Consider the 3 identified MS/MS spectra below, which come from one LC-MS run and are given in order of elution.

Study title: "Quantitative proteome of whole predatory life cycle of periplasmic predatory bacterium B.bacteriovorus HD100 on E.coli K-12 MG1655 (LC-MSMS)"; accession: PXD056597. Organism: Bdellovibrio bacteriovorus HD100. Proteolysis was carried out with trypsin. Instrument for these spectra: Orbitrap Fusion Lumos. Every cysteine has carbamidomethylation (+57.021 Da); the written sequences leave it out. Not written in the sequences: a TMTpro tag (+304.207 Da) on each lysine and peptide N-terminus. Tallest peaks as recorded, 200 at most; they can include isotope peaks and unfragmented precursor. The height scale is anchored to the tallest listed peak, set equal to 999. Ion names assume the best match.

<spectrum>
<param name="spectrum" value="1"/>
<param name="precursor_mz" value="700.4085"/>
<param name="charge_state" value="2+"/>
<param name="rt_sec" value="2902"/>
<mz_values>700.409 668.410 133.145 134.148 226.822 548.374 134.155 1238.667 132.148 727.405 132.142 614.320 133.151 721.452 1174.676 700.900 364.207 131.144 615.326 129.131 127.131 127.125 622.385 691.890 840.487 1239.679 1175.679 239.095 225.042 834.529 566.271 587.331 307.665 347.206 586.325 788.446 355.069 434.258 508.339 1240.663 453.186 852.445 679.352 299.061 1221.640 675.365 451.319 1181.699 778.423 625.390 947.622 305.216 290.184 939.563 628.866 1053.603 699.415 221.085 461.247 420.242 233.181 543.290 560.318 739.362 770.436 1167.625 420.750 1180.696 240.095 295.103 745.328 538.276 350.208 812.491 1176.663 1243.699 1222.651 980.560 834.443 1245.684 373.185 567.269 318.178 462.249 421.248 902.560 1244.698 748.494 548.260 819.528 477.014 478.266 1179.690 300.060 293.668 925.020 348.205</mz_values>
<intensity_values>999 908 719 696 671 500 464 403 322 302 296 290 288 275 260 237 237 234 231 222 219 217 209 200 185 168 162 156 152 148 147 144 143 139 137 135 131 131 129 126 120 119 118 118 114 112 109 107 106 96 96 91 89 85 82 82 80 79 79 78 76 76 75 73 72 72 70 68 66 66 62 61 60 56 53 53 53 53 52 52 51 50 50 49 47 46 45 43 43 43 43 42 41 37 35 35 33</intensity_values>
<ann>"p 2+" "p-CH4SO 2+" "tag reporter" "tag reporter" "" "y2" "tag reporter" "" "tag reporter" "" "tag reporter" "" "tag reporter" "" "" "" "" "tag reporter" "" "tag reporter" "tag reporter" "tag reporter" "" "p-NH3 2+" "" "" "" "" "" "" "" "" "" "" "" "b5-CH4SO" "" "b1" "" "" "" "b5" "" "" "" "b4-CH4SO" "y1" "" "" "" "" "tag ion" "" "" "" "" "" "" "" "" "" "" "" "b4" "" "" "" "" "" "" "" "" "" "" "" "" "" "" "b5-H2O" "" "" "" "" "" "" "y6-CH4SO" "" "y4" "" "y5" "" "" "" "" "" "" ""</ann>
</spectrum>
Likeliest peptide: EM(ox)ASLPK
Match probability: 0.90
Formula: C49[13C]14H108N10[15N]4O18S
Mass error: -1.0 ppm
Matched intensity: 46%
Protein match: Phenylalanine--tRNA ligase alpha subunit (pheS, Q6MMJ2)
Species: Bdellovibrio bacteriovorus
Measured neutral mass: 1398.802 Da

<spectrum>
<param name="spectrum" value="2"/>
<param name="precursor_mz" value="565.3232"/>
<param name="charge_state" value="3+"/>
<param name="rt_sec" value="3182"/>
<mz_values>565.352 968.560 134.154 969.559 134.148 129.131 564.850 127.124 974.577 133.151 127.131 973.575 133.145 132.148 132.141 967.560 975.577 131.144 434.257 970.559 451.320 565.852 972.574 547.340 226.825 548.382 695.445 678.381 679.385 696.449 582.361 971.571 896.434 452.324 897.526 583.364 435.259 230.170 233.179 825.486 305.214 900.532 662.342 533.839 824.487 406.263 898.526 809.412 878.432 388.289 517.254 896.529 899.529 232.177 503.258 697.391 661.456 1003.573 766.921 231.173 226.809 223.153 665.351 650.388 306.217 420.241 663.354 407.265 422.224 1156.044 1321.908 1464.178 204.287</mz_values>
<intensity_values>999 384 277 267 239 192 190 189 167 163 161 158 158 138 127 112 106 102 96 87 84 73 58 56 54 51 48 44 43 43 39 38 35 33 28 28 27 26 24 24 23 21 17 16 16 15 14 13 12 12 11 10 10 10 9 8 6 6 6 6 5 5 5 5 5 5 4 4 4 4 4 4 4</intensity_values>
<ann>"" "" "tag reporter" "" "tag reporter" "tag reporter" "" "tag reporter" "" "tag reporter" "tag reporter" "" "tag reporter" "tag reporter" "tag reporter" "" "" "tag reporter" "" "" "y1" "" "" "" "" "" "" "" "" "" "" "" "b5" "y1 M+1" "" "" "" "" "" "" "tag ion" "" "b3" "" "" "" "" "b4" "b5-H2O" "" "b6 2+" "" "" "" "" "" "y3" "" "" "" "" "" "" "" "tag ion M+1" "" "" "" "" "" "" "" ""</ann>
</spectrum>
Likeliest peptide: QNDFSHLPK
Match probability: 0.90
Formula: C64[13C]14H122N16[15N]4O21
Mass error: +2.0 ppm
Matched intensity: 36%
Protein match: Uncharacterized protein (Bd2110, Q6MLA5)
Species: Bdellovibrio bacteriovorus
Measured neutral mass: 1692.948 Da

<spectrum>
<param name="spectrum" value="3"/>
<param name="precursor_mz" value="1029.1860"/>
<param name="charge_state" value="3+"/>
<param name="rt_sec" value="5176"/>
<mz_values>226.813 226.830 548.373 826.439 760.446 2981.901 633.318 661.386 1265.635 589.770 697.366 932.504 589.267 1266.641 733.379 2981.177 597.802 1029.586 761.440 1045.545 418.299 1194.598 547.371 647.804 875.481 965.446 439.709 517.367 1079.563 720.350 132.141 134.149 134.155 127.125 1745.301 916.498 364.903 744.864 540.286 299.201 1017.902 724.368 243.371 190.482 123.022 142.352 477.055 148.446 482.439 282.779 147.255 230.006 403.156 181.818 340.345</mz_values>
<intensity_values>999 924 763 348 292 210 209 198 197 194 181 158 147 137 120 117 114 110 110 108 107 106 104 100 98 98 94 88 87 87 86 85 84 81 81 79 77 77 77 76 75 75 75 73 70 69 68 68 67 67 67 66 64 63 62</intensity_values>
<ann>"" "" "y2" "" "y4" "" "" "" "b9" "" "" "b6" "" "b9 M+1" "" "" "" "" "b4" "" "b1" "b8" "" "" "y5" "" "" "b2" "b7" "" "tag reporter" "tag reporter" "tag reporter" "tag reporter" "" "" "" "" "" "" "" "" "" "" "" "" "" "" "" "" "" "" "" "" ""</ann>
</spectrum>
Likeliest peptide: LVDEGNFDAVTMAWGGGSVDPDPK
Match probability: 0.90
Formula: C124[13C]14H211N29[15N]4O44S
Mass error: +0.1 ppm
Matched intensity: 29%
Protein match: ABC-type Dipeptide transport protein, periplasmic (dppA, Q6MQU9)
Species: Bdellovibrio bacteriovorus
Measured neutral mass: 3084.536 Da